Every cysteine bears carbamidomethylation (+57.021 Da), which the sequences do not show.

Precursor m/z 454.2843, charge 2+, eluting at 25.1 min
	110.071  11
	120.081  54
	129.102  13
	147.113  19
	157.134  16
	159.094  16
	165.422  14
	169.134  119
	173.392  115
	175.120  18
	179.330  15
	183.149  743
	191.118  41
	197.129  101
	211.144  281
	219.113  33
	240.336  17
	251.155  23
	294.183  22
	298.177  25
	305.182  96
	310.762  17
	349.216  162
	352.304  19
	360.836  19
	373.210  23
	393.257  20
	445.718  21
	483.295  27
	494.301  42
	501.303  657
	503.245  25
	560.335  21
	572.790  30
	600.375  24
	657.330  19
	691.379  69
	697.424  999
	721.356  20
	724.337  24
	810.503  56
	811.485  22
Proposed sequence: PLPVPVTGK
Match confidence: 99%
Modified residues: none
Formula: C43H74N10O11
Calculated monoisotopic mass: 906.5539 Da
Backbone bonds with an ion: 6 of 8
Protein: Phage tail sheath protein (FEAC_28460, A0A0D8FR14)
Residues: 214-222
Neutral mass: 906.554 Da
Cleavage: one end was not made by the enzyme
Order taken from the database: P5-V6, T7-G8
Fragment annotation: y7 at 697.424 | a2 at 183.149 | y5 at 501.303 | b2 at 211.144 | y7^2+ at 349.216 | internal PV-CO at 169.134 | internal PV at 197.129 | y3 at 305.182 | y8 at 810.503 | y5-H2O at 483.295 | internal PVT at 298.177 | y6 at 600.375 | y5^2+ at 251.155 | internal PVP at 294.183 | y1 at 147.113 | y1-H2O at 129.102

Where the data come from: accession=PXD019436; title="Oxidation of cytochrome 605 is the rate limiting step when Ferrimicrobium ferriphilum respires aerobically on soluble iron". Sample species: Ferrimicrobium acidiphilum DSM 19497. The sample: run type: fraction series; strain: DSM 19497; material: cells; fraction: basic reverse phase fraction 10. enzyme=trypsin. For these measurements the instrument was Orbitrap Fusion and fragmentation was done by HCD.